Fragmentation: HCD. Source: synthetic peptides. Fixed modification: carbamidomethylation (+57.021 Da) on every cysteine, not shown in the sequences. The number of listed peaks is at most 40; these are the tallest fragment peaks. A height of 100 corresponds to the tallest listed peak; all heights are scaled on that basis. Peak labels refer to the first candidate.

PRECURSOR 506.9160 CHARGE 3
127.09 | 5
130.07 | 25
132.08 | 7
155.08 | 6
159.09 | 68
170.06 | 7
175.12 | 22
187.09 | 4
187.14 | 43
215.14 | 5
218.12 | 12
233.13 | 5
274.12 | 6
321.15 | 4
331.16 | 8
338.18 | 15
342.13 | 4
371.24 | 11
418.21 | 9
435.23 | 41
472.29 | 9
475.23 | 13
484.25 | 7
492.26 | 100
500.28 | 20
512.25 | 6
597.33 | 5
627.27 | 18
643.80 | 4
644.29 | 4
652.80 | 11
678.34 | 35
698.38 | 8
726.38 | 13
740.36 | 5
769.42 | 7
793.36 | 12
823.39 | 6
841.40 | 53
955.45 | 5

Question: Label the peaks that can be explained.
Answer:
ion	m/z
y4	492.26
W immonium	159.09
b7	841.40
a2	187.14
y3	435.23
y5	678.34
y1	175.12
b4	500.28
y2	338.18
b6	726.38
y4-NH3	475.23
y6	793.36
y3++	218.12
y10++	652.80
b3	371.24
y3-NH3	418.21
a4	472.29
a6	698.38
y5-NH3++	331.16
b7-H2O	823.39
internal REPE	512.25
internal GP	155.08
b2	215.14
internal GP-CO	127.09
b5	597.33
y10-NH3++	644.29
y2-NH3	321.15
internal PED	342.13
y10-H2O++	643.80

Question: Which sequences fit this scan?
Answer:
1. TIREPEDWGPYR [very strong, 99%]